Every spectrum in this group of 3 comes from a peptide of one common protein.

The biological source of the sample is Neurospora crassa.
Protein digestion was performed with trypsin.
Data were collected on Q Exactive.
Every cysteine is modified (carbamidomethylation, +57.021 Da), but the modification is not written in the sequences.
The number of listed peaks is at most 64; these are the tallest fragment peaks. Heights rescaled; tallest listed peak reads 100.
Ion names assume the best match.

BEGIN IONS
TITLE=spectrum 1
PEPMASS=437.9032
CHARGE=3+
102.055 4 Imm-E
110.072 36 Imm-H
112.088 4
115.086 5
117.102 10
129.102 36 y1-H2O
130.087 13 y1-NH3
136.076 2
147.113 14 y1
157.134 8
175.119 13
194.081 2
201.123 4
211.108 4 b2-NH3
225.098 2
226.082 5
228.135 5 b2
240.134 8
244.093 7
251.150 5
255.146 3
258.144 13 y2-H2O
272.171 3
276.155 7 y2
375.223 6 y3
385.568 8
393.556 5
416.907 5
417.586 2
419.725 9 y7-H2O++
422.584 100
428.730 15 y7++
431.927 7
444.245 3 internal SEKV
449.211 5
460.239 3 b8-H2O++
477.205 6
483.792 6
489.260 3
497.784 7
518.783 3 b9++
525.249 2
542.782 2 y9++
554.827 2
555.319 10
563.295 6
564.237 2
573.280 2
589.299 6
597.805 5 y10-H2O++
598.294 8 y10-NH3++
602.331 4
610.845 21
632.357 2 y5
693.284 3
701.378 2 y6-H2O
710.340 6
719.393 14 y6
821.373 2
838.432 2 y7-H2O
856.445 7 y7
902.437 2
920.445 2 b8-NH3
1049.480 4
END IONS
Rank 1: VQDIHSEKVEK (99%)

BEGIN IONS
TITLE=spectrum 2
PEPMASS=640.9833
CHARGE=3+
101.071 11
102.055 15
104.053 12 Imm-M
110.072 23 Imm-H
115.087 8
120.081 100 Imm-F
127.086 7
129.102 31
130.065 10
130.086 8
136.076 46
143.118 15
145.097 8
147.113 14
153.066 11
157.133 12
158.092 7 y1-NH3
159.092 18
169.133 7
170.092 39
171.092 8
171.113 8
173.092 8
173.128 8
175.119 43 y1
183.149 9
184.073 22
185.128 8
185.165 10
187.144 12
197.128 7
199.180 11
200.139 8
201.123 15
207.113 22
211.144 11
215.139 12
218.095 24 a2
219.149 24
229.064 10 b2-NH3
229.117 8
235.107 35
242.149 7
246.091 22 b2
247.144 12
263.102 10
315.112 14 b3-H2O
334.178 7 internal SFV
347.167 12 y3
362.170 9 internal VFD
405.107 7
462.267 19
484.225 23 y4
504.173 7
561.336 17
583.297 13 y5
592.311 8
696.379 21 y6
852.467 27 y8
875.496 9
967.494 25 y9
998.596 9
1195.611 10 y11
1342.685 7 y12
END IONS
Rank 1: NMSFVFDIDGVLVHGDR (99%)

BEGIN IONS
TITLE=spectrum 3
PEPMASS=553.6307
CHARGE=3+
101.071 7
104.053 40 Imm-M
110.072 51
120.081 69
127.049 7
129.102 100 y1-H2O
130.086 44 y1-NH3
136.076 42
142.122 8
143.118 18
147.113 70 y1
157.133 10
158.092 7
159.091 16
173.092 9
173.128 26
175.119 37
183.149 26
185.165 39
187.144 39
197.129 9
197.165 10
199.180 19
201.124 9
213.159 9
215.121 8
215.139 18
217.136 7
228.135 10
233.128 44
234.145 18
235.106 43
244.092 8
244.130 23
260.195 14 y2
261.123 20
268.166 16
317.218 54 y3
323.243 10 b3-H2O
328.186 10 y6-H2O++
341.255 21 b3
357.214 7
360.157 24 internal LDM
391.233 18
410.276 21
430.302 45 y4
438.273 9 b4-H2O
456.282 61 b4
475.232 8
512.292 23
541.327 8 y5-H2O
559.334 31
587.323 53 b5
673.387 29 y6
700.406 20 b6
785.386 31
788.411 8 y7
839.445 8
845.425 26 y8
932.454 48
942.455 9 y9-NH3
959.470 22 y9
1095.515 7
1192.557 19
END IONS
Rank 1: KVLDMLNGDNELGIK (99%)

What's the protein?
HAD-superfamily hydrolase (cut-1, V5IM63).

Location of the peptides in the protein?
VQDIHSEKVEK (163-173), NMSFVFDIDGVLVHGDR (176-192), KVLDMLNGDNELGIK (199-213).

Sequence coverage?
The protein has 526 residues and they cover 43 of them (8%).